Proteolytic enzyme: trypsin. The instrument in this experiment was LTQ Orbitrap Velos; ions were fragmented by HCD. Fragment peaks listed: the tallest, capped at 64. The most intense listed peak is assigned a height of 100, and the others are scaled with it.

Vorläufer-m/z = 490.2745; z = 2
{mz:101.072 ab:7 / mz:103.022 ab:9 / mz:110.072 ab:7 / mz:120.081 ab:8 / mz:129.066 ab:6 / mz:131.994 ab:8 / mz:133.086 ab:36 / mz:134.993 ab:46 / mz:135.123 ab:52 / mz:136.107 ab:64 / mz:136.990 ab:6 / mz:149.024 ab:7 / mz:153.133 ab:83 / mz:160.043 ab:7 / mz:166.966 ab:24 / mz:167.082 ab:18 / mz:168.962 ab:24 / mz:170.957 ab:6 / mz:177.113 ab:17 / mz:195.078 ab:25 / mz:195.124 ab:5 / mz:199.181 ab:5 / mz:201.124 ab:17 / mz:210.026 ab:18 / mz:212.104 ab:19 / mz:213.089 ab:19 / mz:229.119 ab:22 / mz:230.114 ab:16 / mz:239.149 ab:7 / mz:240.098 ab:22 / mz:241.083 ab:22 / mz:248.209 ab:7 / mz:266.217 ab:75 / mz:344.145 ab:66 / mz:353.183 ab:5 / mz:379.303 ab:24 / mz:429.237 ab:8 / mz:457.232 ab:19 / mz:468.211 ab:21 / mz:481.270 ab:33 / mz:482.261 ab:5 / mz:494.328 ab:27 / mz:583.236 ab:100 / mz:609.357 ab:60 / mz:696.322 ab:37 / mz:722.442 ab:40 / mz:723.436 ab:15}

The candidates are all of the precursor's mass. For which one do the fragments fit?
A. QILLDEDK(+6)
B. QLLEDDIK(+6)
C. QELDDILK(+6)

Select C (QELDDILK(+6)). Matched b and y ions: 1 for A, 2 for B and 6 for C.

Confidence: 0.99
Peak assignments:
a1	101.07
y1-H2O	135.12
y1-NH3	136.11
y1	153.13
int LD-CO	201.12
int LD	229.12
a2	230.11
b2-H2O	240.10
b2-NH3	241.08
y2-H2O	248.21
y2	266.22
int LDD	344.15
b3-H2O	353.18
y3	379.30
int LDDI	457.23
b4-H2O	468.21
parent-H2O++	481.27
y4	494.33
b5-H2O	583.24
y5	609.36
b6-H2O	696.32
y6	722.44